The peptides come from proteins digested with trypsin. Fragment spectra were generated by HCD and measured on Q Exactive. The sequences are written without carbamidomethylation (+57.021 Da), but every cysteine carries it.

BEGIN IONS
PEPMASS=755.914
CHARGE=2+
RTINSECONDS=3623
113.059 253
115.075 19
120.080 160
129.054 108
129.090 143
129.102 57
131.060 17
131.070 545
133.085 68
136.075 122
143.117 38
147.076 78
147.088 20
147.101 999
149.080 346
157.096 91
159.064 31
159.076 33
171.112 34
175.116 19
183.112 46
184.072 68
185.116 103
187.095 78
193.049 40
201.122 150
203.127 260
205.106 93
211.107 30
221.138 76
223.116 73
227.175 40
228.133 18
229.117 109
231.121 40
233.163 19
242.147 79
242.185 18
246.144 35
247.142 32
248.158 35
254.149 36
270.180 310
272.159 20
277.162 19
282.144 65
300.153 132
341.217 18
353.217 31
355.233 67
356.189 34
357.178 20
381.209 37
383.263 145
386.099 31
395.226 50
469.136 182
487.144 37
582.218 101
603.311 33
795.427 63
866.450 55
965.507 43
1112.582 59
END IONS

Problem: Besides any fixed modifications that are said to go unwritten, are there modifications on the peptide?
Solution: None to report.

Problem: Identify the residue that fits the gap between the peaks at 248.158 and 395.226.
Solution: The gap is 147.068, which matches phenylalanine (F), residue mass 147.068.

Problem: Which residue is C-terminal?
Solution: Lysine (K).

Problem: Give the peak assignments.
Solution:
248.158,y2
395.226,y3
795.427,y7
866.450,y8
1112.582,y10
229.117,b2
300.153,b3
129.102,y1-18
211.107,b2-18
282.144,b3-18
381.209,b4-18
201.122,a2
272.159,a3
120.080,imm. F

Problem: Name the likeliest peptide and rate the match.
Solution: EVAVFVAASELFTK [99%]

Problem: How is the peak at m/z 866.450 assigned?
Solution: m/z 866.450, ion y8, the last 8 residues (AASELFTK), charge 1+.